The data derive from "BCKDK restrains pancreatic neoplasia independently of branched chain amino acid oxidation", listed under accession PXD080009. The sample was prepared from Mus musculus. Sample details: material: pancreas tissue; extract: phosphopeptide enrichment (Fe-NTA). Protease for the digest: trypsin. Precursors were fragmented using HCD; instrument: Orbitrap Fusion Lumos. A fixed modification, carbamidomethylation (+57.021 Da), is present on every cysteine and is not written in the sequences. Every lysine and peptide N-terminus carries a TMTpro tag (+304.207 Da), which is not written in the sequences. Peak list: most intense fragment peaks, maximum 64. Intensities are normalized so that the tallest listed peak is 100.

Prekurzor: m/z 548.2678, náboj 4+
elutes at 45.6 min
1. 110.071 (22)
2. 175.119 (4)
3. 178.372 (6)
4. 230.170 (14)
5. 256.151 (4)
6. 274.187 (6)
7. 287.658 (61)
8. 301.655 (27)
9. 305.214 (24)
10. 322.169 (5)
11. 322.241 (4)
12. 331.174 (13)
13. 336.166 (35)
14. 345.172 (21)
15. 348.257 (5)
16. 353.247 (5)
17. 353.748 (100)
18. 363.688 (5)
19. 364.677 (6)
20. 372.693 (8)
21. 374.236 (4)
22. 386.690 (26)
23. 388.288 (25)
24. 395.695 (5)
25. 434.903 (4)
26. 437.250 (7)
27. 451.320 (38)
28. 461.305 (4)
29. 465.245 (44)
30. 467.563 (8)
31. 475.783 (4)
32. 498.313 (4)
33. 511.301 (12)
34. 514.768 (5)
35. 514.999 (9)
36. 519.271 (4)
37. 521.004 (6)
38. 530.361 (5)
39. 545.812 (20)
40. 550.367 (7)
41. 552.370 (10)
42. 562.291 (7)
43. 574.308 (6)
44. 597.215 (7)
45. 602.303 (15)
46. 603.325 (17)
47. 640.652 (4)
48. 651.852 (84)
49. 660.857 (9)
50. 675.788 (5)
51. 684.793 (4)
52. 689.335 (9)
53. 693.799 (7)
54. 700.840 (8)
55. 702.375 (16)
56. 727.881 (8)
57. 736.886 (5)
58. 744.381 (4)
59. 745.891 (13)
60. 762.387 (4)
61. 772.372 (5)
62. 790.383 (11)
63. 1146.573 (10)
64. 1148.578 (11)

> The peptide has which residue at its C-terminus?
K = lysine.

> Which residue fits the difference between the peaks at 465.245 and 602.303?
gap=137.058; residue=histidine (H); residue mass=137.059

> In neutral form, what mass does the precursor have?
The value is 2189.042 Da, the product of (m/z − 1.00728) and 4.

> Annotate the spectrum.
451.320	y1
353.748	y3++
475.783	y5++
511.301	y6++
700.840	y9++
467.563	y9+++
465.245	b1
602.303	b2
301.655	b2++
689.335	b3
345.172	b3++
790.383	b4
395.695	b4++
545.812	y7-H3PO4++
603.325	y8-H3PO4++
651.852	y9-H3PO4++
702.375	y10-H3PO4++
745.891	y11-H3PO4++
336.166	b3-H2O++
772.372	b4-H2O
386.690	b4-H2O++
693.799	b10-H3PO4++
437.250	a1
574.308	a2
762.387	a4
110.071	H immonium
305.214	intact tag

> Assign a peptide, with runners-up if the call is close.
  CHSTPDS(+79.97)AEDVRK 99%

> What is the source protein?
Alpha-2-HS-glycoprotein (Ahsg, P29699), residues 132 to 144.

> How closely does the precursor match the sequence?
Error -0.6 ppm vs. calculated m/z 548.2681.